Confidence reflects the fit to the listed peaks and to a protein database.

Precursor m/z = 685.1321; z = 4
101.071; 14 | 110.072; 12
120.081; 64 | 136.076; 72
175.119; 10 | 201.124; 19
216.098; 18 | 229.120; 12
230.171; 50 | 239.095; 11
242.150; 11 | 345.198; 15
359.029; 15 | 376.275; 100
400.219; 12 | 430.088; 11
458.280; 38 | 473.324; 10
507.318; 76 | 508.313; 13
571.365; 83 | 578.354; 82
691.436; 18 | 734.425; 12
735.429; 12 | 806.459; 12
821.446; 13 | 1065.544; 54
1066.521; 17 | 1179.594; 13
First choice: [TMT6plex]-DIIYSEDLQSQLAILDIAMK[TMT6plex]
Probability correct: 0.99
Other possibilities: none
PTMs: a TMT 6/10/11-plex tag on the N-terminus and a TMT 6/10/11-plex tag on K20
Chemical formula: C117[13C]8H207N25[15N]2O38S
Error: -1.2 ppm
Intensity explained: 80%
Bonds covered: 11 of 19
Protein match: Vitamin K-dependent protein S (PROS1, A0ABI7XN73)
Position in protein: 634-653
Species: Felis catus
Residues whose order the peaks leave open: E6-D7, L8-L15
Explained peaks: 101.071: Q immonium | 136.076: Y immonium | 201.124: internal DL-CO | 216.098: internal QS | 229.120: internal DL | 230.171: tag ion | 242.150: internal LQ | 345.198: b1 | 376.275: y1 | 400.219: internal SQLA | 458.280: b2 | 507.318: y2 | 508.313: y7-NH3²⁺ | 571.365: b3 | 578.354: y3 | 691.436: y4 | 734.425: b4 | 806.459: y5 | 821.446: b5 | 1065.544: b7

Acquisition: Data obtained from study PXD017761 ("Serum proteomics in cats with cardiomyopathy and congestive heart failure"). Sample origin: Felis catus. Experimental condition: material: serum. Digestion of the proteins employed trypsin. Instrument = Q Exactive.